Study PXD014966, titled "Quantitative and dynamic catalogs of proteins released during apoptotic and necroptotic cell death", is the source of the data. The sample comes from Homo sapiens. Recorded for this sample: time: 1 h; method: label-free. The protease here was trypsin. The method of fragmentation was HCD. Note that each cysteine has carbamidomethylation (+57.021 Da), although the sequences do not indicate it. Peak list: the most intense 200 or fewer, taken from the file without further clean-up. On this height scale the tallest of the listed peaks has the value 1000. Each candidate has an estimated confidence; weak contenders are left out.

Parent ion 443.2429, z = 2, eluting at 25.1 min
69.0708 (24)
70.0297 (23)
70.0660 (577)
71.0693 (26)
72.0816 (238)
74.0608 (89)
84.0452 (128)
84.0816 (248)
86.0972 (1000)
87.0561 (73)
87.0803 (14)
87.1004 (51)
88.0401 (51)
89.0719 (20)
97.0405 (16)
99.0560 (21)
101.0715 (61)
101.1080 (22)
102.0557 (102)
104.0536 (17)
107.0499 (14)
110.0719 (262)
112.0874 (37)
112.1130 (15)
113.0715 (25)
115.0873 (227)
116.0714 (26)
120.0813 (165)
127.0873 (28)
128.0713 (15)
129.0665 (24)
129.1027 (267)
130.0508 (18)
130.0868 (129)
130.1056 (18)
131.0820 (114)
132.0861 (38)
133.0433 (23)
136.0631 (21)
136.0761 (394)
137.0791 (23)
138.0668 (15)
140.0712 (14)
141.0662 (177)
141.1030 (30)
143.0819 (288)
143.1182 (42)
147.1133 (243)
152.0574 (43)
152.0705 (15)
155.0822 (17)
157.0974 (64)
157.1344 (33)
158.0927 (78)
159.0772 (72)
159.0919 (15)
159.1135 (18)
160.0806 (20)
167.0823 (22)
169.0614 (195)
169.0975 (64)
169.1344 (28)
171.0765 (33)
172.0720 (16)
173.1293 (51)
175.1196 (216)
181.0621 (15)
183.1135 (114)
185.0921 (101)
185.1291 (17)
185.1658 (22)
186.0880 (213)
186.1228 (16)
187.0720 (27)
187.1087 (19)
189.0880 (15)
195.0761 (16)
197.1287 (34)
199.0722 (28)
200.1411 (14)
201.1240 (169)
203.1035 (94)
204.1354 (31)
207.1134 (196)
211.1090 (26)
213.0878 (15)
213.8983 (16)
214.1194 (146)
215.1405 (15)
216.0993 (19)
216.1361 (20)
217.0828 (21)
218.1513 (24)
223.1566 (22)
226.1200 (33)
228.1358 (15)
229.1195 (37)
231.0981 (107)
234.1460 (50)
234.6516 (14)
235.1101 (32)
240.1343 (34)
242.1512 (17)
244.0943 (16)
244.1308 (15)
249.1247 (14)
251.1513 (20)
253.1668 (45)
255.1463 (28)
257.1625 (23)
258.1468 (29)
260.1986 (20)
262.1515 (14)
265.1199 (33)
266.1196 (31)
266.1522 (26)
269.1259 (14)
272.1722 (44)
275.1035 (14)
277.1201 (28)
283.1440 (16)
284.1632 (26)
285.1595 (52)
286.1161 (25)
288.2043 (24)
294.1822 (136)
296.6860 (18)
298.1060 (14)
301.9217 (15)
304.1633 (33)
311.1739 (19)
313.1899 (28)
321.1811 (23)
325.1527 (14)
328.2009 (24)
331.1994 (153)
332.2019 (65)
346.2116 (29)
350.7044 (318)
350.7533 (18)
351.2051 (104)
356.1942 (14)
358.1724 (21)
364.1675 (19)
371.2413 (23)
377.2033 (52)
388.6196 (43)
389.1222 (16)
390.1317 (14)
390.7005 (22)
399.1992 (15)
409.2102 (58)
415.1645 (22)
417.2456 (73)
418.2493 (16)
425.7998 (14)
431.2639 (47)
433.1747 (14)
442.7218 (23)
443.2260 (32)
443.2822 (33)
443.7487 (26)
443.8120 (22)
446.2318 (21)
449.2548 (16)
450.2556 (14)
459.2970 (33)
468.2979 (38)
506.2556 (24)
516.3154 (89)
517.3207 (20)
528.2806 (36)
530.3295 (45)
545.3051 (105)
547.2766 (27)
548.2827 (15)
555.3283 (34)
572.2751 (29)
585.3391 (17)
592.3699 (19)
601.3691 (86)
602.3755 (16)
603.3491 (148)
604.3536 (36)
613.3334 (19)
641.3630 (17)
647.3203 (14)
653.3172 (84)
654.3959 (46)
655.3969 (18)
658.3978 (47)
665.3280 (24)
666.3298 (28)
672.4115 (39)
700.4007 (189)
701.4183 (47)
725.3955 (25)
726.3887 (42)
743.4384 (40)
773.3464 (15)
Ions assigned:
| m/z | ion |
|---|---|
| 175.12 | y1 |
| 304.16 | y2 |
| 417.25 | y3 |
| 516.32 | y4 |
| 603.35 | y5 |
| 700.40 | y6 |
| 350.70 | y6^2+ |
| 186.09 | b2 |
| 283.14 | b3 |
| 585.34 | y5-H2O |
| 169.06 | b2-NH3 |
| 158.09 | a2 |
| 255.15 | a3 |
| 266.15 | int(PSV-H2O) |
| 284.16 | int(PSV) |
| 70.07 | Imm-P |
| 72.08 | Imm-V |
| 84.05 | Imm-E-H2O |
| 86.10 | Imm-L/I |
| 87.06 | Imm-N |
| 102.06 | Imm-E |
| 112.09 | Imm-R-NH3 |
| 71.07 | Imm-P isotope |
| 87.10 | Imm-L/I isotope |
| 351.21 | y6^2+ isotope |
| 418.25 | y3 isotope |
| 517.32 | y4 isotope |
| 604.35 | y5 isotope |
Proposed peptide: ANPSVLER
Estimated confidence: near certain
Other possibilities: nothing close
Modified residues: none
Elemental formula: C37H64N12O13
Calculated mass: 884.4716 Da
Precursor mass error: -0.4 ppm
Explained intensity: 34%
Backbone bonds with an ion: 6 of 7
From protein: 40S small subunit processome assembly factor 1 (FSAF1, Q8NDD1)
Residues the ladder does not order: A1-N2